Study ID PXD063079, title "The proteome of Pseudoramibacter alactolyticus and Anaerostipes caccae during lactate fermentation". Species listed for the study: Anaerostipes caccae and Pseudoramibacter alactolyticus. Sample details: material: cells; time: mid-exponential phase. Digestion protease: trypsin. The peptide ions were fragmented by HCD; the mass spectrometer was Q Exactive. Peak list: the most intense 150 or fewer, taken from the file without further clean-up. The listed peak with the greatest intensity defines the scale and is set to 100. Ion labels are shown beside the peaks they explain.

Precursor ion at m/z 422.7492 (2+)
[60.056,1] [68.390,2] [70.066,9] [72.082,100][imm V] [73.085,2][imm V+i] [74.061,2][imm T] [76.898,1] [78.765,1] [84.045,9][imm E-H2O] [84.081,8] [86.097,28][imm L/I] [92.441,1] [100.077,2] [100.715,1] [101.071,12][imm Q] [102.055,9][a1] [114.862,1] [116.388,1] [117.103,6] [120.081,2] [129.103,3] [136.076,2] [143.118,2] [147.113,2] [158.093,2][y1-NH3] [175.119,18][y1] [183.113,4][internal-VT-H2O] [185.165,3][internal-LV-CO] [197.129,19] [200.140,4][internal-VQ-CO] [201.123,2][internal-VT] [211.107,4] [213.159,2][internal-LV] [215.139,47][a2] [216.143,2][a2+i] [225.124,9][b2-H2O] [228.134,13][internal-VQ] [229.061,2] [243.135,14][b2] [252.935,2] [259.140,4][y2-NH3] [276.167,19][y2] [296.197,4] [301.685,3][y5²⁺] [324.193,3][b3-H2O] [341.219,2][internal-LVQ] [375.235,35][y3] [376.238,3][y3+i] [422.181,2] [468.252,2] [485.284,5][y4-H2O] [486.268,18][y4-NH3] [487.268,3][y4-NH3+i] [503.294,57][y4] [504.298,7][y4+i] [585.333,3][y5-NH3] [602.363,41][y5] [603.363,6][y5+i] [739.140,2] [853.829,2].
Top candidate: ELVQVTR, confident
Modifications: none | Chemical formula: C36H65N11O12 | Precursor mass error: +2.9 ppm | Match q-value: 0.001 | Protein match: Fructose-1,6-bisphosphate aldolase, class II (fba, B0MEJ1) | Order taken from the database: E1-L2